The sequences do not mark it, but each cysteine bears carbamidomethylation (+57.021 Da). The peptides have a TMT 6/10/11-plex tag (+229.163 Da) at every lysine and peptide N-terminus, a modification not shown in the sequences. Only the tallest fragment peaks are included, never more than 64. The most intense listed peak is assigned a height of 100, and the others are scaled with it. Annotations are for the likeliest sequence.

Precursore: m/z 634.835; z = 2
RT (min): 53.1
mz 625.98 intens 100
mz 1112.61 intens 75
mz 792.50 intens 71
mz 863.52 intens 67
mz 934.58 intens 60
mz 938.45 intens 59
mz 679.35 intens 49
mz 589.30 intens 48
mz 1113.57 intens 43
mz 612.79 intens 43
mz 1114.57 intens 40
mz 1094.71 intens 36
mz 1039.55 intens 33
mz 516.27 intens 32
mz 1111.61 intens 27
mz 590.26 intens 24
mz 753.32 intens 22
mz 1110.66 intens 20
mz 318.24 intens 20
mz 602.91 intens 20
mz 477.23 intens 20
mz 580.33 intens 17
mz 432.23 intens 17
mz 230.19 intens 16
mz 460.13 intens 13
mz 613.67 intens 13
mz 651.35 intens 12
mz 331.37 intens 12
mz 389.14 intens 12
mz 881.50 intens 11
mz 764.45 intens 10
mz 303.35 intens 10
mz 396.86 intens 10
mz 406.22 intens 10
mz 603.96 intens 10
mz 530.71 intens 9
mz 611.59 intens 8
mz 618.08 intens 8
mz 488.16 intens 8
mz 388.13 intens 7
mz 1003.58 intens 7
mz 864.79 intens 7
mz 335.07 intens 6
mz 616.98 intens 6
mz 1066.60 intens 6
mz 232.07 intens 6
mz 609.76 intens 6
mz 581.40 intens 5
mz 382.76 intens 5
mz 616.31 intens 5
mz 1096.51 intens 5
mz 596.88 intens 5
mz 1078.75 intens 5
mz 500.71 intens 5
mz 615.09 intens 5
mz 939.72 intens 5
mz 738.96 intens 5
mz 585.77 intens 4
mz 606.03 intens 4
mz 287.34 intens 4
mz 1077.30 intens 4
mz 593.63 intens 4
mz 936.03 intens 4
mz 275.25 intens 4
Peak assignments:
a1 303.35
b1 331.37
y2 335.07
y3-NH3 389.14
y3 406.22
y4-NH3 460.13
y4 477.23
b3 516.27
y5 590.26
parent-H2O++ 625.98
a4 651.35
b4 679.35
y6 753.32
a5 764.45
b5 792.50
b6 863.52
y7 881.50
b7 934.58
y8 938.45
a8 1066.60
Top candidate: TGQYIAACR (prob. 99%)
PTMs: only the fixed ones
Formula: C51[13C]4H90N15[15N]O16S
Monoisotopic mass: 1267.6546 Da
Matched intensity: 49%
Taxon: Paratrimastix pyriformis
Residues the ladder does not order: C8-R9

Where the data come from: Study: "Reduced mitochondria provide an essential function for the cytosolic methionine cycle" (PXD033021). Sample origin: Paratrimastix pyriformis. Sample conditions: material: cells; tmt channels: differential centrifugation subcellular fractions (LOPIT). Digestion protease: trypsin. The instrument in this experiment was Orbitrap Fusion; ions were fragmented by CID. Expect fragment mass errors of up to 0.5 m/z.